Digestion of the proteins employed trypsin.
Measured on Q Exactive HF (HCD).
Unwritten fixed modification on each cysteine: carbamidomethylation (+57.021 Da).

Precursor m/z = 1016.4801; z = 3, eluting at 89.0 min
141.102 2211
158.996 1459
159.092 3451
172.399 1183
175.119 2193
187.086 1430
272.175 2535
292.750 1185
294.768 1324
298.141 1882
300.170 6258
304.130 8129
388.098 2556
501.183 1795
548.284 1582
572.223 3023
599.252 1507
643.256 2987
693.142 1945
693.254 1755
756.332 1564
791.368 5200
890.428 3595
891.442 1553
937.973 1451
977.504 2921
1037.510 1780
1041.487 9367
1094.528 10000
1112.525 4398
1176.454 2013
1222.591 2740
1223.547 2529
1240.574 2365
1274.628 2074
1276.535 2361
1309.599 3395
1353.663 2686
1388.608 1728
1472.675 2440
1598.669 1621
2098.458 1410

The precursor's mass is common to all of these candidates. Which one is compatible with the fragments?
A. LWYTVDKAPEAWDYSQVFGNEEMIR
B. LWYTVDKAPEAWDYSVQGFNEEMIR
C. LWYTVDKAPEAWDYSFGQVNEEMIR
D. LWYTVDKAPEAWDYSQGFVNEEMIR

D (LWYTVDKAPEAWDYSQGFVNEEMIR). In terms of matched b and y ions, the counts are 10 for A, 9 for B, 10 for C and 12 for D.

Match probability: 99%
Labelled peaks: 159.092 imm W | 175.119 y1 | 272.175 a2 | 298.141 internal APE | 300.170 b2 | 548.284 y4 | 791.368 y6 | 890.428 y7 | 977.504 b8 | 1037.510 y8 | 1094.528 y9 | 1222.591 y10 | 1274.628 b11 | 1309.599 y11 | 1472.675 y12